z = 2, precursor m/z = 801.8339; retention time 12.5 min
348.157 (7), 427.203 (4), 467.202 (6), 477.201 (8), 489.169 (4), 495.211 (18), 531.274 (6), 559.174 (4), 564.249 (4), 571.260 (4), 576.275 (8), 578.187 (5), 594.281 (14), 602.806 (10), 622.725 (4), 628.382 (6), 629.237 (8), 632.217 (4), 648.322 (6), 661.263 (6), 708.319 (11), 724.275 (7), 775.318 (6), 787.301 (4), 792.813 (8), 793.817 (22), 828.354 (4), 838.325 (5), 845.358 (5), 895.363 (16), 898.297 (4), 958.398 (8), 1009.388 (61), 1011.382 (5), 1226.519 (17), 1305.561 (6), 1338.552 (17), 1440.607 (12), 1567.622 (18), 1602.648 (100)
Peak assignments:
564.249  y4
724.275  y5
838.325  y6
1009.388  y8
1338.552  y11
495.211  b4
594.281  b5
708.319  b6
661.263  y11-NH3^2+
348.157  b3-H2O
477.201  b4-H2O
576.275  b5-H2O
Possible sequences: {"YTTEVNGNC(cam)EQC(cam)K": "99%"}
Theoretical neutral mass: 1601.6450 Da
Precursor error: +5.1 ppm
Backbone bonds with an ion: 7 of 12
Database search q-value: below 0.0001
Measured neutral mass: 1601.653 Da

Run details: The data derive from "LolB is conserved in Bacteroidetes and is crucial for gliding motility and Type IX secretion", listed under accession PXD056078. This one is from Flavobacterium johnsoniae. Membranes pelleted by ultracentrifugation, inner membrane solubilized with N-lauroylsarcosine; FASP trypsin digestion; nanoElute2 60 min gradient, C18 25 cm column; timsTOF Pro PASEF; PEAKS label-free quantification. Digestion: trypsin. Acquisition instrument: timsTOF Pro.